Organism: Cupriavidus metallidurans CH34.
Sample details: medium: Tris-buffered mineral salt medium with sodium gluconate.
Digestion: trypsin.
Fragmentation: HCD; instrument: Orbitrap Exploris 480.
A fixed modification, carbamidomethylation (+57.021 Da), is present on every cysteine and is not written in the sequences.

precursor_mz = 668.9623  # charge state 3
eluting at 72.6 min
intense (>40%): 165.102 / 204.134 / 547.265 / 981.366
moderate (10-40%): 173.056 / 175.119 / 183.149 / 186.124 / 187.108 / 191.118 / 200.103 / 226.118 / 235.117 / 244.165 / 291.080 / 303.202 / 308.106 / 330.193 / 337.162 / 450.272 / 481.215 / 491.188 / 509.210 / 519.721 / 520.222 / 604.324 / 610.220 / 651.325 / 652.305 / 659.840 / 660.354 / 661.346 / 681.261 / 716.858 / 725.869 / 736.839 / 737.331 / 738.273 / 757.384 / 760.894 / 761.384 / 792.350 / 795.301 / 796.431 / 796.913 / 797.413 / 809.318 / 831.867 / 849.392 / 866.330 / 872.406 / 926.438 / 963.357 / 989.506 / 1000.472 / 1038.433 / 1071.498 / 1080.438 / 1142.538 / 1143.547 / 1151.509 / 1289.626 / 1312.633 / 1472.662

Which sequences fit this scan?
FCPQCGSELEHLPMSGR
Posterior probability: 99%

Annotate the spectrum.
y1 at 175.119, b2 at 308.106, y5 at 547.265, y6 at 660.354, y13++ at 736.839, y14-NH3++ at 792.350, y7 at 797.413, y15++ at 849.392, y12 at 1312.633, y13 at 1472.662

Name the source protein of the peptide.
NADH pyrophosphatase I of the Nudix family of hydrolases (Rmet_0810, Q1LQ80), residues 6 to 22.

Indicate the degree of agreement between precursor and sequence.
The computed m/z is 668.9623; the error is therefore -0.1 ppm.

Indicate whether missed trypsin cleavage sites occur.
Missed sites: 0.

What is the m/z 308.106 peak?
You are looking at b2 at m/z 308.106, which corresponds to the first 2 residues (FC), charge 1+.